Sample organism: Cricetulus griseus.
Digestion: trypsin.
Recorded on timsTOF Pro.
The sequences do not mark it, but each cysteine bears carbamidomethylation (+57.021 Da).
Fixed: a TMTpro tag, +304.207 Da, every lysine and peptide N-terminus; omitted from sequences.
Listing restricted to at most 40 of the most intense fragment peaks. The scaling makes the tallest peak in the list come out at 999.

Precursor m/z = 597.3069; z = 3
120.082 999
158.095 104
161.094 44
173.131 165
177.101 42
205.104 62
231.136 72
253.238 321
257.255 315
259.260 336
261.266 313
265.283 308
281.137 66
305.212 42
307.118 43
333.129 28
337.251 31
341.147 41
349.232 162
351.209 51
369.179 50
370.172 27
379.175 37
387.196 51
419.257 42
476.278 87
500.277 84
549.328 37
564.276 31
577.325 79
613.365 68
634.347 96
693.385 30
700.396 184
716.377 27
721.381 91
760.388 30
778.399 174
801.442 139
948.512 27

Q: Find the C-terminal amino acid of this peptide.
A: R (arginine).

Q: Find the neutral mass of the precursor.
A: The m/z less the proton mass (1.00728), all multiplied by 3, is 1788.899 Da.

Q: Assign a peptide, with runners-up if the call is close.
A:
1. GGGTGSGFTSLLM(+15.99)ER	very high

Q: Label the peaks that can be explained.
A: y4 (564.276); b2 (419.257); b3 (476.278); b4 (577.325); b5 (634.347); b6 (721.381); b7 (778.399); y3-CH4SO (387.196); y5-CH4SO (613.365); y6-CH4SO (700.396); y7-CH4SO (801.442); y8-CH4SO (948.512); b7-H2O (760.388); a4 (549.328); a6 (693.385); imm. F (120.082); tag ion (305.212)

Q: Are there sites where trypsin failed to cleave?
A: Missed cleavages: none.

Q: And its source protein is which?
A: Tubulin alpha-1A chain (TUBA1A, P68362), residues 142 to 156 (shared; other genes: 9).